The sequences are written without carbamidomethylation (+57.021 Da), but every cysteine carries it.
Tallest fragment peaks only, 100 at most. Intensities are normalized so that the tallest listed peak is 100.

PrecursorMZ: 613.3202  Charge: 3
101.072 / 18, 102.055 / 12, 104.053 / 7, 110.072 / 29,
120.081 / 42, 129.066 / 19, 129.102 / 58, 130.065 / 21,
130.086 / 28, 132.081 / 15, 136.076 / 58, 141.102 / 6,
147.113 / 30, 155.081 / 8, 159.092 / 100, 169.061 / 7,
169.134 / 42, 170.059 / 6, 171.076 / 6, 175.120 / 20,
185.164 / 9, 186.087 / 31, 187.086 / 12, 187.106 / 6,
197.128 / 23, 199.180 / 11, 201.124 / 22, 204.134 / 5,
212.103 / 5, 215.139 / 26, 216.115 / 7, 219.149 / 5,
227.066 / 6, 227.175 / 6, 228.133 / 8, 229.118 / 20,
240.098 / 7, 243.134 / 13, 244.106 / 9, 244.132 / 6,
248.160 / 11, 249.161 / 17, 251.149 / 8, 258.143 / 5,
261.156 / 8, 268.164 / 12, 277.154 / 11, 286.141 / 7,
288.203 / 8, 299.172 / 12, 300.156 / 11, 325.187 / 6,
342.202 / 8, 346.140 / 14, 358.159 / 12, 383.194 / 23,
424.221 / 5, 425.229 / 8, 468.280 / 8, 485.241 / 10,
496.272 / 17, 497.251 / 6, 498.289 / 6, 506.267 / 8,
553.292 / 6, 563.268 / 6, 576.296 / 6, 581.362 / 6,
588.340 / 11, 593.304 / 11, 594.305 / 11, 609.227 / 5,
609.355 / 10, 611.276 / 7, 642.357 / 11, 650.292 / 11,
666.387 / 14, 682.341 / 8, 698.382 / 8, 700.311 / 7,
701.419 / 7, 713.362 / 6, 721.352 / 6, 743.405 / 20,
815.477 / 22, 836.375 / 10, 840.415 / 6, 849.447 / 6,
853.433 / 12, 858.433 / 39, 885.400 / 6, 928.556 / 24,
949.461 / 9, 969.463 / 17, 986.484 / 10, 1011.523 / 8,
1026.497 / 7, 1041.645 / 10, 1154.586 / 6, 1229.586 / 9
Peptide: PVADLLGWQDTGSHITK
Certainty: 99%
Not ruled out: none found
Monoisotopic mass: 1836.9370 Da; Mass error: +1.0 ppm; Explained intensity: 41%; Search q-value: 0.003; Order taken from the database: P1-V2, G12-I15
Assigned peaks: y1 (147.11), y2 (248.16), y6 (642.36), y7 (743.41), y8 (858.43), y9 (986.48), y11 (1229.59), b2 (197.13), b3 (268.16), b4 (383.19), b5 (496.27), b6 (609.36), b7 (666.39), y1-H2O (129.10), y1-NH3 (130.09), y8-H2O (840.42), y9-NH3 (969.46), y9-NH3++ (485.24), a2 (169.13), a5 (468.28), a6 (581.36), int VAD (286.14), int ADL (300.16), int DLL (342.20), Q immonium (101.07), H immonium (110.07), W immonium (159.09)

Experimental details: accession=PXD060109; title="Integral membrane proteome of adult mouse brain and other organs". Species: Mus musculus. Sample details: genotype: wild type; material: kidney; extract: integral membrane fraction (carbonate-extracted); time: adult. The digest was prepared with trypsin.